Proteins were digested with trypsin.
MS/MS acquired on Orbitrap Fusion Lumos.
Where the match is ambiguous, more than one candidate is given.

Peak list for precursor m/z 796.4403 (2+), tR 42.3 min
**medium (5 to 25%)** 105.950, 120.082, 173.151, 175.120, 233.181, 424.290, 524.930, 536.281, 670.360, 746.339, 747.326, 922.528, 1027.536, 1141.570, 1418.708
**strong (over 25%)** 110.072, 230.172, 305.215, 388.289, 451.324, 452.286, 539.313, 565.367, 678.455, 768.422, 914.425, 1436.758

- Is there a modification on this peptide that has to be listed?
  Yes (a TMTpro tag on the N-terminus and a TMTpro tag on K8).

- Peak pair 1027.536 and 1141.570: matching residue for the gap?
  The step is 114.034; asparagine (N) has residue mass 114.043 and matches it.

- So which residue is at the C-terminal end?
  The residue is lysine (K).

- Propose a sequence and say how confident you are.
    (+304.21)-FSMEDLNK(+304.21), probability 0.99

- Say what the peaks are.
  [(120.082, "imm(F)"), (305.215, "cleaved tag"), (424.290, "a1"), (451.324, "y1"), (452.286, "b1"), (539.313, "b2"), (565.367, "y2"), (670.360, "b3"), (678.455, "y3"), (914.425, "b5"), (922.528, "y5"), (1027.536, "b6"), (1141.570, "b7")]

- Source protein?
  Cyclin-dependent kinase 18 (Cdk18, Q04899), residues 65 to 72.

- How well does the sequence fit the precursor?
  We calculate m/z 796.4359, so the error is +5.5 ppm.

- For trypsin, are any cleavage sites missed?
  Missed cleavages: none.

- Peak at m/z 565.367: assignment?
  That peak, m/z 565.367, is y2: the last 2 residues (NK), charge 1+.